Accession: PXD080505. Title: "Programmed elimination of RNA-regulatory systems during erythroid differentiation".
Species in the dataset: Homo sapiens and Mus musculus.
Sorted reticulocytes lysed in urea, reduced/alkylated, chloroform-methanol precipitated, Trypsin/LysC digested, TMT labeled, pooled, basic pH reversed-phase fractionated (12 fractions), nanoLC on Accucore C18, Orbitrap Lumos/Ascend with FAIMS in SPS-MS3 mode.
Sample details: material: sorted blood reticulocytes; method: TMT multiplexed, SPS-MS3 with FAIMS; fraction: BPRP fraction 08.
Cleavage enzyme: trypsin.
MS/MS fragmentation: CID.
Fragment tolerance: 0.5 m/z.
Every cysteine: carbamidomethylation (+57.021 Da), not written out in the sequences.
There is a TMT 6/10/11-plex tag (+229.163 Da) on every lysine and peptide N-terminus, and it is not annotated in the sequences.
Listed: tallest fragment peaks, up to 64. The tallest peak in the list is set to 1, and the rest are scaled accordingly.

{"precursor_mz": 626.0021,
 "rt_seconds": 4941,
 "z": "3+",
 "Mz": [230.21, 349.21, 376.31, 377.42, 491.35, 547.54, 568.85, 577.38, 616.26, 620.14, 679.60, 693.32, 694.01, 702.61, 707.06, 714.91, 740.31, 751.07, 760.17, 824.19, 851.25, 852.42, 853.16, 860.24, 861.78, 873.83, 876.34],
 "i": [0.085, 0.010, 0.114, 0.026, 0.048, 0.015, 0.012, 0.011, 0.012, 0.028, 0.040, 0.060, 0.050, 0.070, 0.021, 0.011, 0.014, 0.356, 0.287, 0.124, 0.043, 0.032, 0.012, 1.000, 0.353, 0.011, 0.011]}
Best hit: FSLYFLAYEDK, carrying a sodium ion in place of a proton (+21.982 Da) at an undetermined site
ID confidence: weak, 40%
Other possibilities: none close
Peaks accounted for:
ion	m/z
y1	376.31
y1 iso1	377.42
y2	491.35
b3	577.38
precursor-H2O+++	620.14
b9++	693.32
y9++	707.06
b10++	751.07